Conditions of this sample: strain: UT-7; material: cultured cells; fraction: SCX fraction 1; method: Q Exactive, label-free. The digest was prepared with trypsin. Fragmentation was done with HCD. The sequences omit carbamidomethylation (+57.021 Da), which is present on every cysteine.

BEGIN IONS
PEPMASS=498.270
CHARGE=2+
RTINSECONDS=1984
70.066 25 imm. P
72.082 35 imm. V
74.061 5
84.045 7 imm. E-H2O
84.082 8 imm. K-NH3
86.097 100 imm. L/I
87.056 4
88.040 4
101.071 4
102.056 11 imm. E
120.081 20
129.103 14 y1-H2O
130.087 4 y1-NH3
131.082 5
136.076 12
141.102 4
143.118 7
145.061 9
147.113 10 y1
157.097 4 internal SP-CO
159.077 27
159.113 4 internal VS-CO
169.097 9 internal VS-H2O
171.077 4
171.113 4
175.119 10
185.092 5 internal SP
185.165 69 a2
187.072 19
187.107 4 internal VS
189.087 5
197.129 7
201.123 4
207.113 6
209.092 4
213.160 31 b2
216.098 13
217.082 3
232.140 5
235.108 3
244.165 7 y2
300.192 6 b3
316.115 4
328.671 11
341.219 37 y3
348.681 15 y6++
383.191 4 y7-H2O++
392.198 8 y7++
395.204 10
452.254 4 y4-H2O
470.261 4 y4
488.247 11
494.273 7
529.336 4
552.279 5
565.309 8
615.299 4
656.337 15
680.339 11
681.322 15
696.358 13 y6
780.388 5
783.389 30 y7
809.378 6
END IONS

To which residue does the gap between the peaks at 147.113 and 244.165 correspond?
Here the gap is 97.052, a match for proline (P) with its residue mass of 97.053.

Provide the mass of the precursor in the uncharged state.
Using (m/z − 1.00728) × 2, the mass is 994.525 Da.

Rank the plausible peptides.
LVSPEQ[Deamidated]PPK
Probability: 90%
Other candidates: none

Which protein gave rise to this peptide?
Band 4.1-like protein 2 (EPB41L2, O43491), residues 497 to 505.

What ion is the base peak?
Identity of m/z 86.097: imm. L/I - the immonium ion of leucine or isoleucine.

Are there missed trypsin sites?
Missed cleavages: none.